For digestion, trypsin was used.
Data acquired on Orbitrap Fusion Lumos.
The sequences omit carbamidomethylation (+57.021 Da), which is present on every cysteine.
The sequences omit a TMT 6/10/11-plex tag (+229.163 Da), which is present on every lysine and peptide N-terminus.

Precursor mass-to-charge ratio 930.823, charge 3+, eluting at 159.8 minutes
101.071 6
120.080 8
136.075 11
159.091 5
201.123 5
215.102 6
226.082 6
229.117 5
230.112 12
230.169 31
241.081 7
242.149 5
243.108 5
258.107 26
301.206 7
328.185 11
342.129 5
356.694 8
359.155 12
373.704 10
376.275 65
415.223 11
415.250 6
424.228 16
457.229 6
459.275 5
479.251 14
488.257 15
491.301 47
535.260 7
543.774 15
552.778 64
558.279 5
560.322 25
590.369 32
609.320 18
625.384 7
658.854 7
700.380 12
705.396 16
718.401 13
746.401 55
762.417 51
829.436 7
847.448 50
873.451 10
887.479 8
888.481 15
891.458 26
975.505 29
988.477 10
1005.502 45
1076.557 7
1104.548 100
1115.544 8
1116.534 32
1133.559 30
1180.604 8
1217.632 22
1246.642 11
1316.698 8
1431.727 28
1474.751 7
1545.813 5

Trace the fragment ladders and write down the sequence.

Neutral mass 2789.447 Da (precursor m/z 930.823, 3+).

Stepping through the y ions from the C-terminus, beginning from water plus a proton (19.018):
y1 376.275: +357.257 = K(+229.16)
y2 491.301: +115.026 = D
y3 590.369: +99.068 = V
y4 705.396: +115.027 = D
y5 762.417: +57.021 = G
y6 891.458: +129.041 = E
y7 1005.502: +114.044 = N
y8 1133.559: +128.057 = Q
y9 1246.642: +113.083 = L/I
y11 1474.751: +228.109 = a gap, perhaps D + L/I, or E + V, or M + P
Whole peptide (MH+) minus the last y ion: 1315.70 = a stretch of undetermined residues

Reading the b ions from the N-terminus, with a proton (1.007) as the start:
b1 301.206: +300.199 = A with the terminal +229.16
b3 459.275: +158.069 = a gap, perhaps A + S, or G + T
b4 560.322: +101.047 = T
b5 746.401: +186.079 = W
b6 847.448: +101.047 = T
b7 975.505: +128.057 = Q
b8 1104.548: +129.043 = E
b9 1217.632: +113.084 = L/I
b10 1316.698: +99.066 = V
b11 1431.727: +115.029 = D

Across the two ladders, b 1431.727 to the complement of y 1246.642: 113.09 = L/I

These steps get as far as A[158.069 Da]TWTQELVDLLQNEGDVDK, leaving the gaps open. L = Leu or Ile.

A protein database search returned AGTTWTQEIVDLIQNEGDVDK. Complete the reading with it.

GT accounts for the 158.069 gap (calc. 158.069).
Its calculated mass is 2789.449 Da, and the precursor gives 2789.447.

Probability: 99%
What each peak is:
376.275  y_1
491.301  y_2
590.369  y_3
705.396  y_4
762.417  y_5
891.458  y_6
1005.502  y_7
1133.559  y_8
1246.642  y_9
1474.751  y_11
301.206  b_1
459.275  b_3
560.322  b_4
746.401  b_5
847.448  b_6
975.505  b_7
1104.548  b_8
1217.632  b_9
1316.698  b_10
1431.727  b_11
873.451  y_6-H2O
988.477  y_7-NH3
1115.544  y_8-H2O
1116.534  y_8-NH3
558.279  y_8-H2O(2+)
829.436  b_6-H2O
718.401  a_5
1076.557  a_8
201.123  int(DL-CO)
215.102  int(VD)
229.117  int(DL)
230.112  int(TQ)
242.149  int(IQ)
243.108  int(QN)
258.107  int(QE)
328.185  int(IVD)
359.155  int(TQE)
457.229  int(EIVD)
101.071  immonium Q
159.091  immonium W
230.169  tag ion